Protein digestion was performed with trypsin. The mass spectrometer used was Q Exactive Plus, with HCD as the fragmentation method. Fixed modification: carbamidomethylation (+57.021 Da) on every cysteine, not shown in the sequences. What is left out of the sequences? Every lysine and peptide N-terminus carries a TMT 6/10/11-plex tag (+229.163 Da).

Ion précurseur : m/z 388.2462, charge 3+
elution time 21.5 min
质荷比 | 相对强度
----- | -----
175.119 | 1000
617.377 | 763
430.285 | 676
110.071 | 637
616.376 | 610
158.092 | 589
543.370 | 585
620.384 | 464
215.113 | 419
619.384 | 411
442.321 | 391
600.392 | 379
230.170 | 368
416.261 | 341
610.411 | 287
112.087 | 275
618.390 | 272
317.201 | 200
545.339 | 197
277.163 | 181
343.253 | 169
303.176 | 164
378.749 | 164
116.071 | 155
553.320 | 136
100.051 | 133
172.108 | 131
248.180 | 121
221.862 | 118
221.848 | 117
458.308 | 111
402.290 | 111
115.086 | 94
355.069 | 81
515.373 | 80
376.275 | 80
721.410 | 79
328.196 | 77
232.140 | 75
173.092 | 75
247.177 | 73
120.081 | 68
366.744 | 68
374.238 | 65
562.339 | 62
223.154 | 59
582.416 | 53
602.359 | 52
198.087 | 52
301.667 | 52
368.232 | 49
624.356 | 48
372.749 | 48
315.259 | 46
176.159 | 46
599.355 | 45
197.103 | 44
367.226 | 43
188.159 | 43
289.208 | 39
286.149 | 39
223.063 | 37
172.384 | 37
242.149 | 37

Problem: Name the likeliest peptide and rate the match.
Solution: LVPAHIQR
Match confidence: 99%

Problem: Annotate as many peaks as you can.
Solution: 175.12 y1 | 303.18 y2 | 416.26 y3 | 553.32 y4 | 277.16 y4^2+ | 624.36 y5 | 721.41 y6 | 343.25 b1 | 442.32 b2 | 610.41 b4 | 374.24 b5^2+ | 158.09 y1-NH3 | 286.15 y2-NH3 | 315.26 a1 | 582.42 a4 | 110.07 immonium H | 112.09 immonium R-NH3 | 230.17 cleaved tag